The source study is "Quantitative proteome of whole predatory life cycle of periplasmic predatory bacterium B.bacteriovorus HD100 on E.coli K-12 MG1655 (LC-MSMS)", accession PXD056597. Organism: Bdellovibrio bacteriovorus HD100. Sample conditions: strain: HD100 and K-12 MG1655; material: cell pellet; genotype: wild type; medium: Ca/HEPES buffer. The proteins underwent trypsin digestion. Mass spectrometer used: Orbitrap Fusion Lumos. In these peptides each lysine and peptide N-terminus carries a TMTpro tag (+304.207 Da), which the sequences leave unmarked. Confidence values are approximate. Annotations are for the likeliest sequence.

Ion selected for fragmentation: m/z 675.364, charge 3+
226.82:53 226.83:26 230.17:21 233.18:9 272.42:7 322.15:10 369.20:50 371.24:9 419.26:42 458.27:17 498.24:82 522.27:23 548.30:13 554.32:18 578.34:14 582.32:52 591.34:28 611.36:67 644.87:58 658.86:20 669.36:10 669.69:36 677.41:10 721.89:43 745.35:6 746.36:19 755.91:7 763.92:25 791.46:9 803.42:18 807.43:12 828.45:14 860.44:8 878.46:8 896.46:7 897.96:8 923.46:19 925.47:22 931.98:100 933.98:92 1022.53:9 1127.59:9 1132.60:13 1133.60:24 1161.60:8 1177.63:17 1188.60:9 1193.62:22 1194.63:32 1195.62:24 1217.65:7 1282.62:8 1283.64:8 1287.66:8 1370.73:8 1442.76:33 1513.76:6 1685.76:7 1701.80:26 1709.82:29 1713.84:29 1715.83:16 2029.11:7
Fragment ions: y3 (369.20) | b1 (419.26) | y4 (498.24) | a2 (554.32) | b2 (582.32) | prec-H2O(3+) (669.36) | prec-NH3(3+) (669.69) | y10(2+) (721.89) | b8(2+) (763.92) | y11(2+) (803.42) | b4 (807.43) | b9(2+) (828.45) | b5 (878.46) | y8 (1217.65) | y10 (1442.76)
Call: NYPQATKDEHGR (99%)
PTMs: only the fixed ones | Chemical formula: C75[13C]14H140N22[15N]4O27 | Theoretical neutral mass: 2023.0732 Da | Cleavages seen: 6 of 11 | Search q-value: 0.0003 | Protein match: Inosine-5'-monophosphate dehydrogenase (guaB, Q6MLD1) | Species: Bdellovibrio bacteriovorus | Residues whose order the peaks leave open: P3-Q4, T6-D8, H10-R12